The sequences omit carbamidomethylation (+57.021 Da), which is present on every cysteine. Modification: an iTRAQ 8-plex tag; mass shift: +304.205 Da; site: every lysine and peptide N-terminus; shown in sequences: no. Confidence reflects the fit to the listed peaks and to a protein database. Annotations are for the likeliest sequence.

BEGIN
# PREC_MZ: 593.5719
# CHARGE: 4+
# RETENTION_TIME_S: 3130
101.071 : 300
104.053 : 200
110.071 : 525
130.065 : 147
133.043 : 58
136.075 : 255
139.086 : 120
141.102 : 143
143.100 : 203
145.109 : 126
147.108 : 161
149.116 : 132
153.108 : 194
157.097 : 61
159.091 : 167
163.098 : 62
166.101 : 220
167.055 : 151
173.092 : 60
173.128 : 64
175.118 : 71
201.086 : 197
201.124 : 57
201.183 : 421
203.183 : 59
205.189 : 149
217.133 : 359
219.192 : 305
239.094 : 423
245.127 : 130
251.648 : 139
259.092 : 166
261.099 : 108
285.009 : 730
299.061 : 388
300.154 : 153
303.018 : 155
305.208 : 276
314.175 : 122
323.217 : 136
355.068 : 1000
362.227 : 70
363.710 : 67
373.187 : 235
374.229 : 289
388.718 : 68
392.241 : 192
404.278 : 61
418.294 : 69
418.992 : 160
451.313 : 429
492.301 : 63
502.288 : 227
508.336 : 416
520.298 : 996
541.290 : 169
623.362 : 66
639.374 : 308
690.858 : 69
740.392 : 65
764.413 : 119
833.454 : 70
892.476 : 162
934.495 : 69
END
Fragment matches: 520.30: b2; 110.07: imm H; 451.31: y1; 508.34: y2; 639.37: y3; 101.07: imm Q; 305.21: intact tag; 502.29: b2-H2O; 104.05: imm M; 392.24: b1; 541.29: y7++; 892.48: b5; 300.15: internal VAE; 764.41: b4; 833.45: y5; 934.50: y6; 690.86: y10++; 388.72: y4++; 740.39: y11++; 492.30: a2
Shortlist:
1. SQPFQVAEVFTGHMGK (0.99)
Modified residues: only the fixed ones; Theoretical neutral mass: 2370.2616 Da; Share of listed intensity explained: 37%; Cleavages seen: 12 of 15; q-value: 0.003; Precursor neutral mass: 2370.258 Da; Termini: one end was not made by the enzyme; Order taken from the database: P3-F4, A7-V9

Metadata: Digestion: trypsin. Note that the instrument was Q Exactive.